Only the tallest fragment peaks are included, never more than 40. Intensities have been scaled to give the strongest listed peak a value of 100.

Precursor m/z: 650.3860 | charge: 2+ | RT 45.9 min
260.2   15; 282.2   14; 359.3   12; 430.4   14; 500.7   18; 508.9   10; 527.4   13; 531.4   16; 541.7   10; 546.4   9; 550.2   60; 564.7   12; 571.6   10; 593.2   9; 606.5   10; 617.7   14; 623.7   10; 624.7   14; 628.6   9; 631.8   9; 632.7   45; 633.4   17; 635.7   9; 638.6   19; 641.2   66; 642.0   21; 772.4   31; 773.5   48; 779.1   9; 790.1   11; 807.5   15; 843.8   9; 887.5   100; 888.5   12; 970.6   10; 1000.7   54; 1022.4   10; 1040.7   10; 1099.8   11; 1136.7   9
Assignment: LSVINNQTAVLK (almost certain)
Molecular formula: C57H102N16O18 | Monoisotopic mass: 1298.7558 Da | Matched intensity: 57% | Backbone bonds with an ion: 8 of 11 | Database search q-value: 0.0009
Annotation: 260.2 is y2+, 282.2 is b3-H2O+, 359.3 is y3+, 430.4 is y4+, 527.4 is b5+, 531.4 is y5+, 550.2 is y10++, 641.2 is precursor-H2O++, 773.5 is y7+, 887.5 is y8+, 888.5 is y8+ isotope, 1000.7 is y9+, 1040.7 is b10+, 1099.8 is y10+, 1136.7 is b11-NH3+

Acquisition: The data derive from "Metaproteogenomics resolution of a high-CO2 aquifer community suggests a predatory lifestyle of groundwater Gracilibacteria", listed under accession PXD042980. The sample: organism: groundwater microbial community; material: filtered groundwater biomass; setting: high-CO2 cold-water geyser groundwater; extract: SDS protein extract, in-gel tryptic digest. Cleavage enzyme: trypsin. Acquisition: CID on LTQ Orbitrap Elite. Expect fragment mass errors of up to 0.5 m/z.